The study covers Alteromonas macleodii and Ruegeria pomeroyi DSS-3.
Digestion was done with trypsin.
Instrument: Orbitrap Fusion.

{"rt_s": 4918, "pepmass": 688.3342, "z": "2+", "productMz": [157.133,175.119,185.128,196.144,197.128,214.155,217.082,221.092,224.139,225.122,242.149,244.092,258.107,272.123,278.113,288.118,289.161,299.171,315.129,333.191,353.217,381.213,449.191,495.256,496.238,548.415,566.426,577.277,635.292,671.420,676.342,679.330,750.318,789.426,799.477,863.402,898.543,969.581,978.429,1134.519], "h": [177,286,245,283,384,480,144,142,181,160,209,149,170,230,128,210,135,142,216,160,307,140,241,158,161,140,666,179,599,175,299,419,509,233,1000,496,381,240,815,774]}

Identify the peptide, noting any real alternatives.
QLGVDLDSVC[Carbamidomethyl]GGR - very high

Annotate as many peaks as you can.
y1 175.119
a2 214.155
b2-H2O 224.139
b2-NH3 225.122
b2 242.149
internal GVD 272.123
y3 289.161
b3 299.171
b4-NH3 381.213
y4 449.191
b5-H2O 495.256
b5-NH3 496.238
y6 635.292
prec-H2O²⁺ 679.330
y7 750.318
y8 863.402
y9 978.429
y11 1134.519
Likely interfering peptide: YGGEAVGAGNILVR (2+), giving b2 221.092, b3 278.113, y6 671.420, y8 799.477, y9 898.543, y10 969.581